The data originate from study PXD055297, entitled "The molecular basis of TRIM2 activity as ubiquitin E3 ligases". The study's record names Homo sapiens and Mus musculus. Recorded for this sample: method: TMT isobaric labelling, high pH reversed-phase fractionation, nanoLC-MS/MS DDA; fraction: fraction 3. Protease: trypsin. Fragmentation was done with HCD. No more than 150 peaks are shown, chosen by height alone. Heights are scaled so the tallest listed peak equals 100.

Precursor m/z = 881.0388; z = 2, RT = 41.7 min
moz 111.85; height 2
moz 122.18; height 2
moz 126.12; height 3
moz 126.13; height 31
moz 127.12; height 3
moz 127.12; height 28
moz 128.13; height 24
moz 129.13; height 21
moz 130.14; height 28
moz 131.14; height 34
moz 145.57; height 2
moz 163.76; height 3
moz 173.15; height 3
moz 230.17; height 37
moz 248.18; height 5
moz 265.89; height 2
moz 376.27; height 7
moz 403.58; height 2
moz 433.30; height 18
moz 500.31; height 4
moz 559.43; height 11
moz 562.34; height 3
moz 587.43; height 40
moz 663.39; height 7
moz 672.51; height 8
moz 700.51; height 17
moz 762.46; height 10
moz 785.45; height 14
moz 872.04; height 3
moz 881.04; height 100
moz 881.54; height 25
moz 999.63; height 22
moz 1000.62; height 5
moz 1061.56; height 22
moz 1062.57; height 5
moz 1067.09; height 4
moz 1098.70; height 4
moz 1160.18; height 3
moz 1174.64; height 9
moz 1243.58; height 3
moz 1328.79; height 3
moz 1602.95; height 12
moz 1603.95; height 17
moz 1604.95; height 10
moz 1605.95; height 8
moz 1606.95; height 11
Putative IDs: {"[+229.1629]-K[+229.1629]LPSDVTEGK[+229.1629]": 0.99}
Elemental formula: C70[13C]12H140N15[15N]3O23 | Mass error: -1.2 ppm | Bond coverage: 7 of 9 | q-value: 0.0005 | Protein's organism: Mus musculus | Neutral mass: 1760.063 Da
Ion assignments:
881.04 prec++
587.43 b1+
230.17 intact tag
131.14 reporter
126.13 reporter
127.12 reporter
130.14 reporter
881.54 prec++ 13C
128.13 reporter
1061.56 y8+
999.63 b5+
129.13 reporter
433.30 y2+
700.51 b2+
559.43 a1+
762.46 y5+
1174.64 y9+
672.51 a2+
663.39 y4+
376.27 y1+
1062.57 y8+ 13C
1000.62 b5+ 13C
500.31 b5++
562.34 y3+
1328.79 b8+
126.12 reporter